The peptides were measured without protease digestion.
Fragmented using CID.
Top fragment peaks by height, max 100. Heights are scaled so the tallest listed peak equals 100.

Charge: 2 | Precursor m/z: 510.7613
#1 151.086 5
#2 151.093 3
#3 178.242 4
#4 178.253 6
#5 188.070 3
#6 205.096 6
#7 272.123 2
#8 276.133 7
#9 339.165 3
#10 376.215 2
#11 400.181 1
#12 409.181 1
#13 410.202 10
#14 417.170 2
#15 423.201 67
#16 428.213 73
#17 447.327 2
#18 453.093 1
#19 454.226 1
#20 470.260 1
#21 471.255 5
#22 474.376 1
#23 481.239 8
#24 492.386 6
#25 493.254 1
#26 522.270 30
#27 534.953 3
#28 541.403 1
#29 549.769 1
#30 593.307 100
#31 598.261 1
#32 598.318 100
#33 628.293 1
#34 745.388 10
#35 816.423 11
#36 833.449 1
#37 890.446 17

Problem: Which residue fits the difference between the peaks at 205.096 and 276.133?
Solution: Here the gap is 71.037, a match for alanine (A) with its residue mass of 71.037.

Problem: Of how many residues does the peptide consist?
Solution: 10 residues in total.

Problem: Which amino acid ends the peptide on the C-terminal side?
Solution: Tryptophan (W).

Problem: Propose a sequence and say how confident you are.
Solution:
- AEAGVAVFAW 0.99

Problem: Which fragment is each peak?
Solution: 205.096 -> y1 | 276.133 -> y2 | 423.201 -> y3 | 522.270 -> y4 | 593.307 -> y5 | 272.123 -> b3 | 428.213 -> b5 | 598.318 -> b7 | 745.388 -> b8 | 816.423 -> b9 | 410.202 -> b5-H2O | 481.239 -> b6-H2O

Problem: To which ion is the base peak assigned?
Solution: The ion at m/z 598.318 is b7, corresponding to the first 7 residues (AEAGVAV), charge 1+.

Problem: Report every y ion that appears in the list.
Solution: y1, y2, y3, y4 and y5.

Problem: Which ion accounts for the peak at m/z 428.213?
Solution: m/z 428.213, ion b5, the first 5 residues (AEAGV), charge 1+.